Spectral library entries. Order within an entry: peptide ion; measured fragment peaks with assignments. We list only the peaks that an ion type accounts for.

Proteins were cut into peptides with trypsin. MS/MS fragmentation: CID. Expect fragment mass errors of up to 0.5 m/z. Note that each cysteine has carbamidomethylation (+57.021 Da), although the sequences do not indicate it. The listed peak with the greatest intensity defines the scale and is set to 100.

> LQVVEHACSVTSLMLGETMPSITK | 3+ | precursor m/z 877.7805
545.17/86.8 y5
546.27/22.6 y5 M+1
676.29/40.0 y6
677.39/12.0 y6 M+1
776.99/46.8 y7 or b7
834.82/24.2 b15++
906.44/20.7 y8
907.38/10.3 y8 M+1
928.12/9.0 y17++ or b17++
963.37/46.1 y9
964.33/22.2 y9 M+1
969.55/41.1 b18-H2O++
978.46/24.4 b18++
1035.10/100.0 b19-H2O++
1044.10/40.3 b19++
1076.37/8.6 y10
1123.30/22.8 b10
1192.62/33.2 b22++
1243.00/8.4 b23++
Confidence in the match: 0.99